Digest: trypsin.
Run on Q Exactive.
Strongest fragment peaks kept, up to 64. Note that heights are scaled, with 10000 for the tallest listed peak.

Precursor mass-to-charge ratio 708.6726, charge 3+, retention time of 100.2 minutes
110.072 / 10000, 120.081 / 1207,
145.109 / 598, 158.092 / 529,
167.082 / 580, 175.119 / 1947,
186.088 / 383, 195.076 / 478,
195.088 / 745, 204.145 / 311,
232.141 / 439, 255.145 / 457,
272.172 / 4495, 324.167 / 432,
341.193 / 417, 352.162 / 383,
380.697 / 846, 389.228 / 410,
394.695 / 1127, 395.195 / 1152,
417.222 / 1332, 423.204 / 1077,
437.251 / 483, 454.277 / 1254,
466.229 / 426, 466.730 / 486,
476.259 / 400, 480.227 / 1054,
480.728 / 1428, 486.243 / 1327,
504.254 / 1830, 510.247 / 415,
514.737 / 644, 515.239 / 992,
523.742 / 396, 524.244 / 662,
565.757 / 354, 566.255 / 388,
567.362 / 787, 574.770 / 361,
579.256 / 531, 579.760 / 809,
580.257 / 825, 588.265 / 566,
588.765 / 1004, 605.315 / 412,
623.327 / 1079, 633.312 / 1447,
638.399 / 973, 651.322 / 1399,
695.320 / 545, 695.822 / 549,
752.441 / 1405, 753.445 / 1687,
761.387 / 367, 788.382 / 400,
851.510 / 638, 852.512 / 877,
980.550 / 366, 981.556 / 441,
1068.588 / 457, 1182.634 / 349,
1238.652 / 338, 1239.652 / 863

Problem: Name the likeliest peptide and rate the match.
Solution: (itraq4)-SGQSFHGNSEVNAILS(ph)PR [almost certain, 99%]

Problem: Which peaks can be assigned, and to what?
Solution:
| m/z | ion |
|---|---|
| 110.072 | immonium H |
| 120.081 | immonium F |
| 145.109 | tag ion |
| 158.092 | y1-NH3 |
| 175.119 | y1 |
| 186.088 | int(GQ) |
| 195.088 | int(HG) |
| 204.145 | a1 |
| 232.141 | b1 |
| 255.145 | y2-NH3 |
| 272.172 | y2 |
| 324.167 | y5-H2O++ |
| 341.193 | y3-H3PO4 |
| 389.228 | a3 |
| 394.695 | b6++ |
| 395.195 | b6++ iso1 |
| 417.222 | b3 |
| 423.204 | b7++ |
| 454.277 | y4-H3PO4 |
| 466.730 | y8-NH3++ |
| 476.259 | a4 |
| 480.227 | b8++ |
| 486.243 | b4-H2O |
| 504.254 | b4 |
| 514.737 | b9-H2O++ |
| 523.742 | b9++ |
| 567.362 | y5-H3PO4 |
| 574.770 | y10-NH3++ |
| 579.256 | b10-H2O++ |
| 588.265 | b10++ |
| 623.327 | a5 |
| 633.312 | b5-H2O |
| 638.399 | y6-H3PO4 |
| 651.322 | b5 |
| 752.441 | y7-H3PO4 |
| 788.382 | b6 |
| 851.510 | y8-H3PO4 |
| 980.550 | y9-H3PO4 |
| 981.556 | y9-H3PO4 iso1 |
| 1238.652 | y12-H3PO4 |

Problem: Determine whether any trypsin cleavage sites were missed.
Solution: Count: 0.

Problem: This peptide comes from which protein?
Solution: Pumilio homolog 2 (Pum2, Q80U58), residues 67 to 84.